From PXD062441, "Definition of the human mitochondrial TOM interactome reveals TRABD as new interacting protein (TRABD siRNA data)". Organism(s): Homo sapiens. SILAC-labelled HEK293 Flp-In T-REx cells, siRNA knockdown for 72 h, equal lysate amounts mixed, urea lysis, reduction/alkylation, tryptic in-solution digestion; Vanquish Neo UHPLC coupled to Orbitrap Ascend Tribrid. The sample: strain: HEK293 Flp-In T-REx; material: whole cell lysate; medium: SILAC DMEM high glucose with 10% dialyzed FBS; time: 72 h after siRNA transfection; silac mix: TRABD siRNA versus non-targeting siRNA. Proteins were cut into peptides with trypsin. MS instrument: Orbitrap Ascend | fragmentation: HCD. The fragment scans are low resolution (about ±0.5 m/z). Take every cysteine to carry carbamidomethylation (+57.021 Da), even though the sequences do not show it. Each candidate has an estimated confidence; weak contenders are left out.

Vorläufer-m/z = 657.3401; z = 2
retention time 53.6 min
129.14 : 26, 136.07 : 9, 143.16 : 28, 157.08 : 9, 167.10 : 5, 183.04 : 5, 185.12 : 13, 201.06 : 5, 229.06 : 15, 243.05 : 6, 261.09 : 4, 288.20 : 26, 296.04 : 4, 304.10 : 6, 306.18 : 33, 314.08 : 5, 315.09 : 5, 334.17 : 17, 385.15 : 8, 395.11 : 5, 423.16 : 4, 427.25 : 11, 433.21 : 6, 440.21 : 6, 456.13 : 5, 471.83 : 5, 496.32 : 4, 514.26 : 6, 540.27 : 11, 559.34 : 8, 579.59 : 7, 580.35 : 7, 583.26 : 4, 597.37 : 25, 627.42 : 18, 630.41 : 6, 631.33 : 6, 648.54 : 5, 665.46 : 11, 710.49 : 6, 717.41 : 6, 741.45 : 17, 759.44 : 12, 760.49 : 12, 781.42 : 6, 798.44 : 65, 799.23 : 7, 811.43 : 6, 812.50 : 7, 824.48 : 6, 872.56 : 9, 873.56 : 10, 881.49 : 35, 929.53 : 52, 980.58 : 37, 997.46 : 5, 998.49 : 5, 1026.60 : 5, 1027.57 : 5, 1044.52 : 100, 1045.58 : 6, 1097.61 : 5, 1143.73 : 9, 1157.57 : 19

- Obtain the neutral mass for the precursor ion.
  Result 1312.666 Da; calc: (m/z − 1.00728) × 2.

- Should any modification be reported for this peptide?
  Yes, it is modified: a heavy SILAC label on R12.

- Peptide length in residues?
  It contains 12 residues.

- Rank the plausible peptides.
  GVIDMGNSLIER[+10.0083]
Confidence: very high

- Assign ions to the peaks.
  - 185.12: y1
- 314.08: y2
- 427.25: y3
- 540.27: y4
- 627.42: y5
- 741.45: y6
- 798.44: y7
- 929.53: y8
- 1044.52: y9
- 1157.57: y10
- 157.08: b2
- 385.15: b4
- 167.10: y1-H2O
- 781.42: y7-NH3
- 1026.60: y9-H2O
- 1027.57: y9-NH3
- 129.14: a2
- 648.54: parent-H2O++
- 1045.58: y9 M+1

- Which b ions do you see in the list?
  b2 and b4.